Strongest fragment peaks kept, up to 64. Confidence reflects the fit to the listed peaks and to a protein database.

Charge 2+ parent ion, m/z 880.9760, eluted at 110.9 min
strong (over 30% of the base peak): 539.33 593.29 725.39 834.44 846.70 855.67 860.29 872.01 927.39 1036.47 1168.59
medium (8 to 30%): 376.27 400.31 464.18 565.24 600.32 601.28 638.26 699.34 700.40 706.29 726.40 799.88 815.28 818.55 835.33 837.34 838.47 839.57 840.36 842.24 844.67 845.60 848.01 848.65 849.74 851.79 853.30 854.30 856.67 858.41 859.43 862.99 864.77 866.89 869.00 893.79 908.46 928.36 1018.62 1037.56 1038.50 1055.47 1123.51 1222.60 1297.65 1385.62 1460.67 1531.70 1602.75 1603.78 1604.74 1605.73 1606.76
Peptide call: (tmt)-AYELQSDSVYK(tmt) 99%
PTMs: a TMT 6/10/11-plex tag on the N-terminus and a TMT 6/10/11-plex tag on K11 | Chemical formula: C74[13C]8H127N15[15N]2O25 | Precursor mass error: -1.3 ppm | Explained intensity: 49% | Bonds covered: 10 of 10 | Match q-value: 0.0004 | From protein: Nebulin (Neb, A0A571BF58) | Protein positions: 4099-4109 | Precursor neutral mass: 1759.937 Da
Peak annotations: {"y4": 725.39, "b7": 1036.47, "b3": 593.29, "y6": 927.39, "b5": 834.44, "y8": 1168.59, "p-H2O++": 872.01, "y2": 539.33, "b4": 706.29, "b7 M+1": 1037.56, "y7": 1055.47, "b9": 1222.60, "y10": 1460.67, "y5": 840.36, "y1": 376.27, "y4 M+1": 726.40, "b8": 1123.51, "b10": 1385.62, "y9": 1297.65, "y3": 638.26, "b2": 464.18, "b5 M+1": 835.33, "y6 M+1": 928.36, "a3": 565.24}

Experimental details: Source species: Mus musculus. Enzymatic digestion was performed using trypsin. Which instrument and fragmentation? Orbitrap Fusion Lumos and CID. Fragments were measured at unit resolution, so match them within 0.5 m/z.